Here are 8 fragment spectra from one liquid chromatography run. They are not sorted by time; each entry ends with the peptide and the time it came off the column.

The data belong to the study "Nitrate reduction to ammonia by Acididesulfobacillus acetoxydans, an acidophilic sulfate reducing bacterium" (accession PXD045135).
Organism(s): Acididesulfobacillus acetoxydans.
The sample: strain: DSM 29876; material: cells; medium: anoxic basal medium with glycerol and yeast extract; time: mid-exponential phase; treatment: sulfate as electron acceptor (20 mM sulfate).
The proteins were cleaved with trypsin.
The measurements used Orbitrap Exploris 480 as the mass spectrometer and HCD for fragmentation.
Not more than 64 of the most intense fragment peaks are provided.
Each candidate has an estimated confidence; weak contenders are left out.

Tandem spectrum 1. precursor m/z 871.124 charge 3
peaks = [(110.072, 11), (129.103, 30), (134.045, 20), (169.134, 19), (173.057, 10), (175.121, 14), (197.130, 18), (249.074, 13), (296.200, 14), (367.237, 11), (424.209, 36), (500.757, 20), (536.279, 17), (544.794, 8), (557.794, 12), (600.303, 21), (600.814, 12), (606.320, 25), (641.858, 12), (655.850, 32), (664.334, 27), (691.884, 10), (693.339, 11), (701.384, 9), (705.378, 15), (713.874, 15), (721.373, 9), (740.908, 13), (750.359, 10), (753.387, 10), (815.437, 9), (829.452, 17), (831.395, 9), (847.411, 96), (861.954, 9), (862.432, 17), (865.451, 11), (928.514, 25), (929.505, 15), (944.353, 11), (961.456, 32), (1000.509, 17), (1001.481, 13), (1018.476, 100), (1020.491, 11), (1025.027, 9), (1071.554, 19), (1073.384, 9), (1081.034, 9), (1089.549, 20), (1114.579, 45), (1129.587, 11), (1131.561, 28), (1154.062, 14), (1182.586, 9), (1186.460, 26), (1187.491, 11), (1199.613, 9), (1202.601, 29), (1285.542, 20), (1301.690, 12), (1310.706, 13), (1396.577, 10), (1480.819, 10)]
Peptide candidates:
- LGDSSKLQVGEPVVAIGNPGGNEFAR (0.99)
Matched peaks:
169.13	PV-CO internal
173.06	GD internal
175.12	y1
197.13	PV internal
296.20	PVV internal
367.24	PVVA internal
424.21	y8²⁺
557.79	b11²⁺
606.32	b12²⁺
655.85	b13²⁺
693.34	y6
701.38	b7
705.38	b14²⁺
740.91	b15²⁺
750.36	y7
829.45	b8
847.41	y8
865.45	parent-NH3³⁺
928.51	b9
961.46	y9
1018.48	y10
1114.58	b11
1131.56	y11
1202.60	y12
1310.71	b13
1480.82	b15
Likely interfering peptide: TKKEAEQNAAQQVLEHWGEEGDD, 3+, precursor 871.41. Ions: y1 134.05, y2 249.07, b9 1000.51, b10 1071.55, y9 1073.38, b11 1199.61, y11 1285.54
RT (min): 27.0

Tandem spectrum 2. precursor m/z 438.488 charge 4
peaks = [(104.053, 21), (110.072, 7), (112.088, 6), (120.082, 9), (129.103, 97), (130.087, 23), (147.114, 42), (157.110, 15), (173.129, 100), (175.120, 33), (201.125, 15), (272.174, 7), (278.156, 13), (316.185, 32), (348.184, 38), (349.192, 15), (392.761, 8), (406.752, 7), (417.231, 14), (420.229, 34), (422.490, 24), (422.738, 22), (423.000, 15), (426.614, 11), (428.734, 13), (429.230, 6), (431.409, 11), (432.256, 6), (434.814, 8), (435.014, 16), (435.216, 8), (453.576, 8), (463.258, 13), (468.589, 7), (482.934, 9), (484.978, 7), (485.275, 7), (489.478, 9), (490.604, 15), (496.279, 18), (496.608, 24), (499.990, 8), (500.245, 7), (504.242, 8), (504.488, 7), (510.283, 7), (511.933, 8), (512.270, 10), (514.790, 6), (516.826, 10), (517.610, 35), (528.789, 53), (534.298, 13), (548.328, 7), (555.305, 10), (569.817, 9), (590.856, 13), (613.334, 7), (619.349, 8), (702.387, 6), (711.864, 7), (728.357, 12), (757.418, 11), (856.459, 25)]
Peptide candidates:
- SLKDRLVEDM(ox)KAAMK (0.99)
Matched peaks:
104.05	Imm-M
112.09	Imm-R-NH3
129.10	y1-H2O
130.09	y1-NH3
147.11	y1
173.13	a2
201.13	b2
278.16	y2
316.19	y6-CH4SO²⁺
348.18	y6²⁺
349.19	y3
406.75	b7²⁺
420.23	y4
422.49	parent-CH4SO⁴⁺
422.74	parent-CH4SO⁴⁺ 13C
517.61	y13³⁺
528.79	b9²⁺
548.33	y5
555.31	y14³⁺
711.86	y12²⁺
RT (min): 17.3

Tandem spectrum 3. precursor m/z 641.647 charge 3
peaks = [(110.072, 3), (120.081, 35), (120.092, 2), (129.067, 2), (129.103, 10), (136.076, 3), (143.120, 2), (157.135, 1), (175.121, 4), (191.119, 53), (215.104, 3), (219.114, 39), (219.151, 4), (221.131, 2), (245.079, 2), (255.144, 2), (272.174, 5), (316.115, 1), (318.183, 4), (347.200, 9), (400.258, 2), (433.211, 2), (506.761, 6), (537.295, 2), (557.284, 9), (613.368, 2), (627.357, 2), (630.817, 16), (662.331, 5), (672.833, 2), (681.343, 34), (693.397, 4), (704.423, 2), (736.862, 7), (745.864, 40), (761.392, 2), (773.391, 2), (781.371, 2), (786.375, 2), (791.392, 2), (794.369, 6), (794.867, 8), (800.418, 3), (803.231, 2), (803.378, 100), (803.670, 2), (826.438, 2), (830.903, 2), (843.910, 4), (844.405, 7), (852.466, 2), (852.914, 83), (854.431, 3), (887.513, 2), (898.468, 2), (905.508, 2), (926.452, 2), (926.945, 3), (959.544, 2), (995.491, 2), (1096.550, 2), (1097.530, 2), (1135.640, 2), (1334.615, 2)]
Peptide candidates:
- AFVDETFTGFDRGAHPR (0.99)
Matched peaks:
110.07	Imm-H
120.08	Imm-F
129.07	GA internal
175.12	y1
191.12	a2
215.10	VD internal
219.11	b2
245.08	DE internal
255.14	y2-NH3
272.17	y2
318.18	b3
347.20	y6²⁺
433.21	b4
506.76	y9²⁺
537.30	y5
557.28	y10²⁺
630.82	y11²⁺
672.83	y12-NH3²⁺
681.34	y12²⁺
693.40	y6
736.86	y13-H2O²⁺
745.86	y13²⁺
791.39	y7-NH3
794.37	y14-H2O²⁺
794.87	y14-NH3²⁺
803.38	y14²⁺
843.91	y15-H2O²⁺
844.41	y15-NH3²⁺
852.91	y15²⁺
926.45	y16²⁺
995.49	y9-NH3
RT (min): 23.5

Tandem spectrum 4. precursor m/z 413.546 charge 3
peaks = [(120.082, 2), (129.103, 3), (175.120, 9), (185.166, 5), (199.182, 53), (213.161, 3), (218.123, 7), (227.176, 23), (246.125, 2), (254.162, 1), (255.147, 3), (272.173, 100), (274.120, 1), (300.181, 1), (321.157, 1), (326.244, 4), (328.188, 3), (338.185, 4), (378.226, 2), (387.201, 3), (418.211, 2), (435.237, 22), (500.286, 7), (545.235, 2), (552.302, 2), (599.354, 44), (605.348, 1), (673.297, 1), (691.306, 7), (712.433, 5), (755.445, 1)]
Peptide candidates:
- DGDKFAGIPYR (0.99)
Matched peaks:
120.08	Imm-F
175.12	y1
218.12	y3²⁺
321.16	y2-NH3
338.19	y2
418.21	y3-NH3
435.24	y3
545.24	b5-H2O
605.35	y5
673.30	b7-H2O
691.31	b7
Likely interfering peptide: LIVIDPR, 2+, precursor 413.27. Ions: b2 227.18, y2 272.17, b3 326.24, y3 387.20, y4 500.29, y5 599.35
RT (min): 20.3

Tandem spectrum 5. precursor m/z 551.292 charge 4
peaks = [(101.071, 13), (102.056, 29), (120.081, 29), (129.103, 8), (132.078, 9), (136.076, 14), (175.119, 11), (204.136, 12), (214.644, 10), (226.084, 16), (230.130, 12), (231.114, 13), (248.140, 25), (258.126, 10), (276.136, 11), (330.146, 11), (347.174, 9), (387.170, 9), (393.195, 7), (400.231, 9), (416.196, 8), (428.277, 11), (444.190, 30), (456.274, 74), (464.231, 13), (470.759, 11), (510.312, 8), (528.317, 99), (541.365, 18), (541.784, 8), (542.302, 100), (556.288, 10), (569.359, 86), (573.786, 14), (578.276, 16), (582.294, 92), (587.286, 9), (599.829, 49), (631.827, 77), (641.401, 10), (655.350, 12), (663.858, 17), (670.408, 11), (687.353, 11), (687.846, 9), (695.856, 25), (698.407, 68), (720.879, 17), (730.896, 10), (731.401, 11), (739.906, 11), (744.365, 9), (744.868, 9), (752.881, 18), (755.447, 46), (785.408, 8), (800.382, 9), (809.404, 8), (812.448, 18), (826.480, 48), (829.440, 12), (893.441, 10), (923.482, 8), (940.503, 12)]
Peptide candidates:
- RWLLENQVNRPAFNAM(ox)AR (0.99)
Matched peaks:
101.07	Imm-Q
102.06	Imm-E
120.08	Imm-F
175.12	y1
393.20	y3
400.23	y4-CH4SO
428.28	a3
456.27	b3
464.23	y4
470.76	b7²⁺
541.37	a4
542.30	b13³⁺
569.36	b4
573.79	y10-NH3²⁺
578.28	y5
582.29	y10²⁺
599.83	y11-CH4SO²⁺
631.83	y11²⁺
663.86	y12-CH4SO²⁺
670.41	a5
687.35	y12-NH3²⁺
695.86	y12²⁺
698.41	b5
720.88	y13-CH4SO²⁺
730.90	b12-NH3²⁺
731.40	b12-NH3²⁺ 13C
744.37	y13-NH3²⁺
744.87	y13-NH3²⁺ 13C
752.88	y13²⁺
812.45	b6
829.44	y8-CH4SO
893.44	y8
923.48	b7-NH3
940.50	b7
Likely interfering peptide: QFAGGLPGGLGK, 2+, precursor 551.31. Ions: y2 204.14, b2 276.14, b3 347.17, y6 528.32, y7 641.40, y9 755.45, y10 826.48
RT (min): 23.1

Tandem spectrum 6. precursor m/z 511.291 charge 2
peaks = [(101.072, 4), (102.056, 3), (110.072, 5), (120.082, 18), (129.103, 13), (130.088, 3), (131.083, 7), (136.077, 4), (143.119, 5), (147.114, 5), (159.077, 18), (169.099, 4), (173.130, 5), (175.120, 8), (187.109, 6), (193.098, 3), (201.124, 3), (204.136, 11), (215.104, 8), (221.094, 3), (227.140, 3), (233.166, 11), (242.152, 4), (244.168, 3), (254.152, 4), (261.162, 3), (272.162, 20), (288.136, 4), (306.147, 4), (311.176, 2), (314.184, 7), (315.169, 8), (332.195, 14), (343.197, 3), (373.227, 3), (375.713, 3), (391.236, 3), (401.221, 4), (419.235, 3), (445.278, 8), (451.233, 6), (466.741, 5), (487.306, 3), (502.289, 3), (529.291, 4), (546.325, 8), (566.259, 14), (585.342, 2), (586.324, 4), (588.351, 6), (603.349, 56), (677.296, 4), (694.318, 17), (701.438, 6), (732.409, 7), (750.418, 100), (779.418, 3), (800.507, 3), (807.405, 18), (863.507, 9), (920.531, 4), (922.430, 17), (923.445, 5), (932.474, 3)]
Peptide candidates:
- TGIFGTLQGK (0.99)
Matched peaks:
101.07	Imm-Q
120.08	Imm-F
129.10	y1-H2O
130.09	y1-NH3
131.08	a2
147.11	y1
159.08	b2
187.11	y2-NH3
204.14	y2
233.17	IF-CO internal
242.15	LQ internal
244.17	a3
254.15	b3-H2O
261.16	IF internal
272.16	b3
288.14	FGT-H2O internal
306.15	FGT internal
314.18	y3-H2O
315.17	y3-NH3
332.20	y3
375.71	y7²⁺
391.24	a4
401.22	b4-H2O
419.24	b4
445.28	y4
502.29	parent-H2O²⁺
546.33	y5
585.34	y6-H2O
586.32	y6-NH3
603.35	y6
732.41	y7-H2O
750.42	y7
863.51	y8
920.53	y9
Likely interfering peptide: VDLQDFER, 2+, precursor 511.25. Ions: y1 175.12, b2 215.10, y3 451.23, y4 566.26, y5 694.32, y6 807.41, y7 922.43
RT (min): 24.5

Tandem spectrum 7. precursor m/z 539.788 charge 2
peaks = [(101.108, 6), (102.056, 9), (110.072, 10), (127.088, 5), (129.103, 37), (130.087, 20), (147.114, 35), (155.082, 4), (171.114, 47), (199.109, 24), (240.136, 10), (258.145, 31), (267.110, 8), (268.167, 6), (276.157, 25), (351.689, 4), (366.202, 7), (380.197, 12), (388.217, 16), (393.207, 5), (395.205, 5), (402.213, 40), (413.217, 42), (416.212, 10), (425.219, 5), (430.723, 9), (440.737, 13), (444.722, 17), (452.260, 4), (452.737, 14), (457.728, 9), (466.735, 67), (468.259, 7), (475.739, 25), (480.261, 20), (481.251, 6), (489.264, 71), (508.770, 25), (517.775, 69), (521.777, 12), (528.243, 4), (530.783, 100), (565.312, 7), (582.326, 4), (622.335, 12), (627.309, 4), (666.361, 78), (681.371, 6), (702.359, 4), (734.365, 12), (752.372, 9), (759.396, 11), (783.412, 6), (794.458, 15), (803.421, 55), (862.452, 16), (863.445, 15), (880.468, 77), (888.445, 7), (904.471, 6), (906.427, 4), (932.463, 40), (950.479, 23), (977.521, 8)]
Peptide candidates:
- TPPRVDHEK (0.99)
Matched peaks:
101.11	Imm-K
102.06	Imm-E
110.07	Imm-H
129.10	y1-H2O
130.09	y1-NH3
147.11	y1
171.11	a2
199.11	b2
258.15	y2-H2O
267.11	HE internal
268.17	a3
276.16	y2
393.21	b7-H2O²⁺
395.21	y3-H2O
402.21	b7²⁺
413.22	y3
440.74	y7²⁺
452.26	b4
457.73	b8-H2O²⁺
466.74	b8²⁺
468.26	PRVD internal
480.26	y8-H2O²⁺
489.26	y8²⁺
528.24	y4
530.78	parent-H2O²⁺
565.31	PPRVD internal
627.31	y5
666.36	b6
734.37	PRVDHE internal
783.41	y6
803.42	b7
862.45	y7-H2O
863.45	y7-NH3
880.47	y7
904.47	a8
932.46	b8
977.52	y8
RT (min): 5.3

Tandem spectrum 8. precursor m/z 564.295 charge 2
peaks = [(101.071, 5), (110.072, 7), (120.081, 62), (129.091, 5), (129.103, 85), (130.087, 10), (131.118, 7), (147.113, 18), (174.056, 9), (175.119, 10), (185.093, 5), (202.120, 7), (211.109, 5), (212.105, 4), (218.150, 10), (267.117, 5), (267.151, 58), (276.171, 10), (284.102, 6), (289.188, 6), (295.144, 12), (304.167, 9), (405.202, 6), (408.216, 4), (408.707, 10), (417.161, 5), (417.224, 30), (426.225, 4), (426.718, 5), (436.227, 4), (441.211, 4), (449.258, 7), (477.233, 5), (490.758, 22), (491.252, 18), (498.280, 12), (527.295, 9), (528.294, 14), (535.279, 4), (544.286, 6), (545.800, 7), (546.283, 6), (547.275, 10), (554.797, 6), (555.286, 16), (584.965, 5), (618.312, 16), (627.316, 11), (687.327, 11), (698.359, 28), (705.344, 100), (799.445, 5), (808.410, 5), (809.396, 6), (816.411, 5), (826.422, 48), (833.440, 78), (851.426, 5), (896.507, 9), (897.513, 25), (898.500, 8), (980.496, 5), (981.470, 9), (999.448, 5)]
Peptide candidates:
- FFKSAEEAAK (0.99)
Matched peaks:
120.08	Imm-F
129.10	y1-H2O
130.09	y1-NH3
147.11	y1
218.15	y2
267.15	a2
276.17	FK internal
289.19	y3
295.14	b2
408.22	y8-H2O²⁺
408.71	y8-NH3²⁺
417.16	SAEE internal
417.22	y8²⁺
490.76	y9²⁺
547.28	y5
555.29	parent-H2O²⁺
618.31	y6
687.33	y7-H2O
705.34	y7
816.41	y8-NH3
833.44	y8
981.47	b9
RT (min): 9.3